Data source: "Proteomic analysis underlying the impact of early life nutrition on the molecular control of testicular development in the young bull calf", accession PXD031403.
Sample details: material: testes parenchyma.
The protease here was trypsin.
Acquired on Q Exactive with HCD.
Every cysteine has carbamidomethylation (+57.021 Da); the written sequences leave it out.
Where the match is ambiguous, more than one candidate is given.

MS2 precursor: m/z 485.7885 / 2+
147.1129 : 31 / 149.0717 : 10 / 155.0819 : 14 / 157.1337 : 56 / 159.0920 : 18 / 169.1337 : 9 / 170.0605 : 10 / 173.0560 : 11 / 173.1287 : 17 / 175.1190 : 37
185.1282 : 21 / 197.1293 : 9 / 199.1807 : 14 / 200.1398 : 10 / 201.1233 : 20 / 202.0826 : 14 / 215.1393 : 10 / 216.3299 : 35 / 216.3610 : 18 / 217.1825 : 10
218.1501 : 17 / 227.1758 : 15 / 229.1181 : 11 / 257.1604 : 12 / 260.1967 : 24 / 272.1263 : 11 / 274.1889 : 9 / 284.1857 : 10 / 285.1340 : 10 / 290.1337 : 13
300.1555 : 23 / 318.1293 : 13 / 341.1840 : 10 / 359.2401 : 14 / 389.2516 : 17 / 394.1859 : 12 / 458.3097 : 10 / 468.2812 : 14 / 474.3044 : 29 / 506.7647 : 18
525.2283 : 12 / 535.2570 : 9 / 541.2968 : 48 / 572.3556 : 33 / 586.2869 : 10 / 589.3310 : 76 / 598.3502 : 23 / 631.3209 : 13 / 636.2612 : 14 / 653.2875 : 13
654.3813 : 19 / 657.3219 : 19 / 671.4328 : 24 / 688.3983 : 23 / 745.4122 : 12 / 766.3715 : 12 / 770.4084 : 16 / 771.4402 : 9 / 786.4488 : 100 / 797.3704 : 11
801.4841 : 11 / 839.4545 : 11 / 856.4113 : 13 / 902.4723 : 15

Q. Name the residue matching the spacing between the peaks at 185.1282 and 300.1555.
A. The step is 115.0273; aspartate (D) has residue mass 115.0269 and matches it.

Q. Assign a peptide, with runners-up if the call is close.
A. ALDVNVALR
Confidence: 99%

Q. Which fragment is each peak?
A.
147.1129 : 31 unknown / 149.0717 : 10 unknown / 155.0819 : 14 unknown / 157.1337 : 56 a2 / 159.0920 : 18 unknown / 169.1337 : 9 unknown / 170.0605 : 10 unknown / 173.0560 : 11 unknown / 173.1287 : 17 unknown / 175.1190 : 37 y1
185.1282 : 21 b2 / 197.1293 : 9 unknown / 199.1807 : 14 unknown / 200.1398 : 10 unknown / 201.1233 : 20 unknown / 202.0826 : 14 unknown / 215.1393 : 10 unknown / 216.3299 : 35 unknown / 216.3610 : 18 unknown / 217.1825 : 10 unknown
218.1501 : 17 unknown / 227.1758 : 15 unknown / 229.1181 : 11 unknown / 257.1604 : 12 unknown / 260.1967 : 24 unknown / 272.1263 : 11 unknown / 274.1889 : 9 unknown / 284.1857 : 10 unknown / 285.1340 : 10 unknown / 290.1337 : 13 unknown
300.1555 : 23 b3 / 318.1293 : 13 unknown / 341.1840 : 10 unknown / 359.2401 : 14 y3 / 389.2516 : 17 unknown / 394.1859 : 12 unknown / 458.3097 : 10 y4 / 468.2812 : 14 unknown / 474.3044 : 29 unknown / 506.7647 : 18 unknown
525.2283 : 12 unknown / 535.2570 : 9 unknown / 541.2968 : 48 unknown / 572.3556 : 33 y5 / 586.2869 : 10 unknown / 589.3310 : 76 unknown / 598.3502 : 23 unknown / 631.3209 : 13 unknown / 636.2612 : 14 unknown / 653.2875 : 13 unknown
654.3813 : 19 unknown / 657.3219 : 19 unknown / 671.4328 : 24 unknown / 688.3983 : 23 unknown / 745.4122 : 12 unknown / 766.3715 : 12 unknown / 770.4084 : 16 unknown / 771.4402 : 9 unknown / 786.4488 : 100 y7 / 797.3704 : 11 unknown
801.4841 : 11 unknown / 839.4545 : 11 unknown / 856.4113 : 13 unknown / 902.4723 : 15 unknown
Apparently also in the isolation window: QHQMQLVDSIVR (3+, m/z 485.26): 274.1889: y2, 394.1859: b3, 474.3044: y4, 525.2283: b4, 589.3310: y5, 653.2875: b5, 688.3983: y6, 766.3715: b6, 801.4841: y7